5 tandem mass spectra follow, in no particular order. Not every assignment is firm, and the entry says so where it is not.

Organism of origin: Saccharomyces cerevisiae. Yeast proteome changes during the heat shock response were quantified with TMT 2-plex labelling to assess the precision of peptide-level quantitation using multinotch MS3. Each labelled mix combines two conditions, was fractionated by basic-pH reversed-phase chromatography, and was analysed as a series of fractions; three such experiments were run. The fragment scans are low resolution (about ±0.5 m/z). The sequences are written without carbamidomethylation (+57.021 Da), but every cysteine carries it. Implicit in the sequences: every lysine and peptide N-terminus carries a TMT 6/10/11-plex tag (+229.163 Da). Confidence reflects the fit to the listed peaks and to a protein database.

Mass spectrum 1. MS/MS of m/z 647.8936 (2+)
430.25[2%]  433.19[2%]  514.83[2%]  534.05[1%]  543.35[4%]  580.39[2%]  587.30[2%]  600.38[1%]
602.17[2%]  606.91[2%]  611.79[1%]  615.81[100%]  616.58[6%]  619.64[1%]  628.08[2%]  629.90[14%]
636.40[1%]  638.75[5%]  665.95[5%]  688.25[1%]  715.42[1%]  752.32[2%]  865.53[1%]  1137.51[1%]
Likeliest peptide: no reliable match

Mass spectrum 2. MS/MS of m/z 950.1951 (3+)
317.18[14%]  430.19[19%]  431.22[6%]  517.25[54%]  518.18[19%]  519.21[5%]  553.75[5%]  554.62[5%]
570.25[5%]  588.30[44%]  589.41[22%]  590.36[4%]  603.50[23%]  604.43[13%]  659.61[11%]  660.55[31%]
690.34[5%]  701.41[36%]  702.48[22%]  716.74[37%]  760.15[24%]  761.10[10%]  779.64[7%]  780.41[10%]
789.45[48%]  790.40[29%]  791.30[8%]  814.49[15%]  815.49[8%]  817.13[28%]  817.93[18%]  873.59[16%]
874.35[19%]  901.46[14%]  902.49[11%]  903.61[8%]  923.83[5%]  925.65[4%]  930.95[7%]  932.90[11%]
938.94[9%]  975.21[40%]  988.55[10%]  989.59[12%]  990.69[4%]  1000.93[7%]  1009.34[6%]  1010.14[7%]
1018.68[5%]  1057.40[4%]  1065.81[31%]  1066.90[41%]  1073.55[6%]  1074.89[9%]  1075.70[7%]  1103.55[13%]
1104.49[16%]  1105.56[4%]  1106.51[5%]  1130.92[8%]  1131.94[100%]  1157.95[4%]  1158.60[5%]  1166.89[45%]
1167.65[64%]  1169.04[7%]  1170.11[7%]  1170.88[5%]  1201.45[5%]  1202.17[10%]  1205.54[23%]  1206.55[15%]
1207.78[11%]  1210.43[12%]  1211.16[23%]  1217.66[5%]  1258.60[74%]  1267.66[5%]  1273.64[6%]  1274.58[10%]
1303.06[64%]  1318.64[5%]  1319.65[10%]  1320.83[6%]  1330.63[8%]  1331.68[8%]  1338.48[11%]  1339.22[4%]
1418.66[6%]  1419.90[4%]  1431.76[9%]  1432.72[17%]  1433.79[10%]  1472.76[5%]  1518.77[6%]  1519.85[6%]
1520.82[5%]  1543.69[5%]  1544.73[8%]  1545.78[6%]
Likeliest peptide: LM(+15.99)AEVPYGVLLSGGLDSSLIASIAAR
Conf.: 0.99
Elemental formula: C124[13C]4H215N30[15N]O39S | Theoretical neutral mass: 2847.5619 Da | Share of listed intensity explained: 39% | Residues whose order the peaks leave open: L1-E4, P6-G8, A24-R26
Fragment annotation:
mz,ion
517.25,y5
789.45,b5
1166.89,b21^2
588.30,y6
701.41,y7
1065.81,b19-H2O^2
790.40,b5 isotope
817.13,b14^2
603.50,b9^2
1205.54,b9
589.41,y6 isotope
430.19,y4
518.18,y5 isotope
873.59,b15^2
1206.55,b9 isotope
814.49,y8
317.18,y3
901.46,y9
1103.55,y11
1210.43,b22^2
988.55,y10
1431.76,b11
1074.89,b19^2
815.49,y8 isotope
1330.63,y14
930.95,b16^2
1519.85,b12 isotope
1518.77,b12
1273.64,y13
431.22,y4 isotope
1318.64,b10
1106.51,b8
570.25,y6-H2O
690.34,b4

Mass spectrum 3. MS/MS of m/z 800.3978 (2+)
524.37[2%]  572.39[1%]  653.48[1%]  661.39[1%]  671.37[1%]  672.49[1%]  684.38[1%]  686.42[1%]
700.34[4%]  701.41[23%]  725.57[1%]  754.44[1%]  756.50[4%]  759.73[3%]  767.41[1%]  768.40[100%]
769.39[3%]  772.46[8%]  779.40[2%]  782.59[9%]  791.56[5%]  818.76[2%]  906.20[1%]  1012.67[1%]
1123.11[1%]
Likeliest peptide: no confident match

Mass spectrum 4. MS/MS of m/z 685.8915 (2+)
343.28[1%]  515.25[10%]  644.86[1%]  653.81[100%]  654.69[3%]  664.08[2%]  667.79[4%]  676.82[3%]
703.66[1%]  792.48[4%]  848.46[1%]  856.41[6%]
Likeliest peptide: unidentified

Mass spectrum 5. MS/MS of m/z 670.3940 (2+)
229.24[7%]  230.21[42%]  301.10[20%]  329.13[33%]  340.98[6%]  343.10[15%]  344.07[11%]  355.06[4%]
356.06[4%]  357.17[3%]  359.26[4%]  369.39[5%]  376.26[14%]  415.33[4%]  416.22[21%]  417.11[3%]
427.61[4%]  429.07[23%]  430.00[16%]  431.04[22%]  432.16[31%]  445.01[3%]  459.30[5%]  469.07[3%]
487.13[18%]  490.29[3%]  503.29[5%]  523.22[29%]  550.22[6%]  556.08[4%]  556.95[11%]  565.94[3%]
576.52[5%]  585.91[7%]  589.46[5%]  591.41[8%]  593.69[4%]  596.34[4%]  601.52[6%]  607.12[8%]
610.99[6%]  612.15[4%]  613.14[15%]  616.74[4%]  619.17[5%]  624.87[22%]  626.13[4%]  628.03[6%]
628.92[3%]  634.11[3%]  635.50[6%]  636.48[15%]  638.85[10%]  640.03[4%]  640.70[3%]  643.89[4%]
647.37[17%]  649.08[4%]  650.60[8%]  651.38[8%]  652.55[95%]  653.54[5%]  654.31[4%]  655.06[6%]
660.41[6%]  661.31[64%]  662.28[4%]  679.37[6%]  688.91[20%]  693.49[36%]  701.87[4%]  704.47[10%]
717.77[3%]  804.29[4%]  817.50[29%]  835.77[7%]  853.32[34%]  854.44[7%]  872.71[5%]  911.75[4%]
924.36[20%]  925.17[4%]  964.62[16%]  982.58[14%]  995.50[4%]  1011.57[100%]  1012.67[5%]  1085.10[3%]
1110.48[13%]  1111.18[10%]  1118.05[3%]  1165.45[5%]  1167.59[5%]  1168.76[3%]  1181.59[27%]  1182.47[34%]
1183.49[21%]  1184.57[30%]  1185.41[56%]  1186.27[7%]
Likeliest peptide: VSACGLFK
Conf.: 0.99
Elemental formula: C55[13C]8H104N12[15N]2O15S | Theoretical neutral mass: 1338.7735 Da | Share of listed intensity explained: 39% | Residues whose order the peaks leave open: none
Fragment annotation:
mz,ion
1011.57,y7
661.31,precursor-H2O^2
693.49,y4
853.32,y5
329.13,b1
817.50,b6
523.22,y2
416.22,b2
301.10,a1
924.36,y6
487.13,b3
647.37,b4
964.62,b7
636.48,y3
376.26,y1
704.47,b5
854.44,y5 isotope
459.30,a3
1012.67,y7 isotope
925.17,y6 isotope
359.26,y1-NH3
417.11,b2 isotope